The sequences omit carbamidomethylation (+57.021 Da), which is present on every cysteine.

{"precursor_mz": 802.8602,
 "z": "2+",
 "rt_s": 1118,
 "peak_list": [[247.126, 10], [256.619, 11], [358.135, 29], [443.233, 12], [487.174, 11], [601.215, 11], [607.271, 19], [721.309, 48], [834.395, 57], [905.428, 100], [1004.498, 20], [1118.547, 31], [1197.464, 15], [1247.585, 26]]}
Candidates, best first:
- NDQENVALNSSEER (0.99)
Theoretical neutral mass: 1603.7074 Da; Precursor error: -1.0 ppm; Matched intensity: 88%; Observed mass: 1603.706 Da
Labelled peaks: 358.135: b3, 487.174: b4, 601.215: b5, 607.271: y5, 721.309: y6, 834.395: y7, 905.428: y8, 1004.498: y9, 1118.547: y10, 1247.585: y11

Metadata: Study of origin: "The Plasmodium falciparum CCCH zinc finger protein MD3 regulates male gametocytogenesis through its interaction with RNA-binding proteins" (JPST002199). Recorded for this sample: organism: Plasmodium falciparum. Proteolysis: trypsin. Note that fragmentation was by HCD.